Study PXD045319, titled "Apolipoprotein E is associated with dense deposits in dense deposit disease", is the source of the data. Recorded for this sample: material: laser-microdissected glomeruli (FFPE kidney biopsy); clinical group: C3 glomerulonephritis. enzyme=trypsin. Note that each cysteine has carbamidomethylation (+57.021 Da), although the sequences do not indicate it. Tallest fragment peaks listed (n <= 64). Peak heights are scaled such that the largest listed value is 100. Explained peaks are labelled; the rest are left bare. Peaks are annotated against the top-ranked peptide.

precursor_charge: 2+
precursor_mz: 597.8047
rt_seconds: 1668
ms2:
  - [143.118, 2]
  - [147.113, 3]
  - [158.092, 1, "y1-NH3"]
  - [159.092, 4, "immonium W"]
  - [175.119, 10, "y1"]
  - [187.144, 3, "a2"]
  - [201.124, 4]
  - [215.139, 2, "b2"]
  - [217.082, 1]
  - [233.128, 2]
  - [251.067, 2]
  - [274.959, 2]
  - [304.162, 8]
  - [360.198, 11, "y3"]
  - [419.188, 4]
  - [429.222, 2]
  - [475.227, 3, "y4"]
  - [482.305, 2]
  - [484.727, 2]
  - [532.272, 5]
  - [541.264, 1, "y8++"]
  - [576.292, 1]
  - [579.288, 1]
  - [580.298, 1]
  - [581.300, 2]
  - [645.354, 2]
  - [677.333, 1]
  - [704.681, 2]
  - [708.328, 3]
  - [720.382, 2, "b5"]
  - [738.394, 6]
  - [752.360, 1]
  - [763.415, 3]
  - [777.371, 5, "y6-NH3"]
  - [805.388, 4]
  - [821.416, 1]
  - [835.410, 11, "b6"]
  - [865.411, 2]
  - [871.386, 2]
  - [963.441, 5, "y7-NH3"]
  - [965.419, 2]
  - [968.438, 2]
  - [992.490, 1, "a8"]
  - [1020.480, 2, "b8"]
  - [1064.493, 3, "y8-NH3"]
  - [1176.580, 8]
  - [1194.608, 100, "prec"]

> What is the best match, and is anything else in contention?
ITWYRN(+0.98)GQR
Confidence: 99%

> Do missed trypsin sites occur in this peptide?
Missed cleavages: 1; C-terminal to R5.

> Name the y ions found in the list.
y1, y3, y4 and y8.

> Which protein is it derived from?
Basal cell adhesion molecule (BCAM, P50895), residues 183 to 191.